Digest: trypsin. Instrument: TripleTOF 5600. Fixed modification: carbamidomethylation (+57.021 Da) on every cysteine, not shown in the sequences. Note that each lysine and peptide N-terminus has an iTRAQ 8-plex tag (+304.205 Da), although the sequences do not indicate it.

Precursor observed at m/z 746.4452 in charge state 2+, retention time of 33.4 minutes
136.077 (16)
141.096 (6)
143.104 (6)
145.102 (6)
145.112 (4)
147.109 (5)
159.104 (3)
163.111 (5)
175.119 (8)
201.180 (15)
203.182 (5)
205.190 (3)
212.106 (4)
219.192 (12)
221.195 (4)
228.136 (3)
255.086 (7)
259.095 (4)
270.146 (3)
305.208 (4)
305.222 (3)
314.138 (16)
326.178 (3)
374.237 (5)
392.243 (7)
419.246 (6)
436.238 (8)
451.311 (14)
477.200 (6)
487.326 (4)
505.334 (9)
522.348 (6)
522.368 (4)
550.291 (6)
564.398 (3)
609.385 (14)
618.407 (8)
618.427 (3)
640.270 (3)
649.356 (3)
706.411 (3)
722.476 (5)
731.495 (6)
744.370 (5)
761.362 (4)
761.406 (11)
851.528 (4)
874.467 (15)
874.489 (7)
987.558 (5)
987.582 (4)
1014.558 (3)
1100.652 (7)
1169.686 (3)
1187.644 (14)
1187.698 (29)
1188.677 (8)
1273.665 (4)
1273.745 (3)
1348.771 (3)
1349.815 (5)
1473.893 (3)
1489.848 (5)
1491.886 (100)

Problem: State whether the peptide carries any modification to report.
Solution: No modification to report.

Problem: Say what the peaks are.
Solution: 175.119 y1 +R, 436.238 y3 +NF, 761.406 y6 +PVE, 874.467 y7 +L, 987.558 y8 +I, 1100.652 y9 +L, 392.243 b1 +S, 505.334 b2 +L, 618.407 b3 +I, 731.495 b4 +L, 744.370 y6-NH3, 487.326 b2-H2O, 1491.886 prec

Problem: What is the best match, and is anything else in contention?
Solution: SLILPVENFR (prob. 99%)

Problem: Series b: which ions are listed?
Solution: b1, b2, b3 and b4.

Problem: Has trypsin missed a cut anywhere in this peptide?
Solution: Count: 0.